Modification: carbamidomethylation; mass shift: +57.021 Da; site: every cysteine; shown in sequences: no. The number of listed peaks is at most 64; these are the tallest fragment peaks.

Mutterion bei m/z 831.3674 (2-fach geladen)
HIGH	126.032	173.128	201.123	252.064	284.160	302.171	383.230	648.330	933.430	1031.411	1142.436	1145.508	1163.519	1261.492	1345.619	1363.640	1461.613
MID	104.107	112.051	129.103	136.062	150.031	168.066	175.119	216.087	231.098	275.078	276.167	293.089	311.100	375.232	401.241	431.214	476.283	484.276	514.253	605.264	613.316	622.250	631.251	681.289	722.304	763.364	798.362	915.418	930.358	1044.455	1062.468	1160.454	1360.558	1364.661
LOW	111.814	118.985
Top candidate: TVTVTETS[Phospho]DGDTVTR (very strong, 98%)
Formula: C63H109N18O32P; Cleavages seen: 12 of 14; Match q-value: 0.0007; Residues whose order the peaks leave open: T1-V2, G10-D11
Fragment annotation:
m/z 1261.492: y(11)
m/z 1163.519: y(11)-H3PO4
m/z 173.128: a(2)
m/z 201.123: b(2)
m/z 933.430: y(9)-H3PO4
m/z 284.160: b(3)-H2O
m/z 302.171: b(3)
m/z 383.230: b(4)-H2O
m/z 1461.613: y(13)
m/z 1142.436: y(10)-H2O
m/z 648.330: y(6)
m/z 1031.411: y(9)
m/z 1363.640: y(13)-H3PO4
m/z 476.283: y(4)
m/z 1062.468: y(10)-H3PO4
m/z 276.167: y(2)
m/z 930.358: y(8)
m/z 631.251: y(11) 2+
m/z 1360.558: y(12)
m/z 763.364: y(7)
m/z 1160.454: y(10)
m/z 722.304: y(13)-H2O 2+
m/z 401.241: b(4)
m/z 175.119: y(1)
m/z 622.250: y(11)-H2O 2+
m/z 484.276: b(5)-H2O
m/z 613.316: b(6)-H2O
m/z 431.214: int(TVTE)
m/z 375.232: y(3)
m/z 231.098: int(TE)

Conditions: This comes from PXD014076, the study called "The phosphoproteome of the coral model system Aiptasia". The origin of the sample is Exaiptasia diaphana. Conditions of this sample: material: whole anemones; extract: TiO2 phosphopeptide enrichment after high pH fractionation. Peptides were produced with trypsin as the protease. Processing: isotope clusters collapsed and converted to charge 1; other peaks left as measured.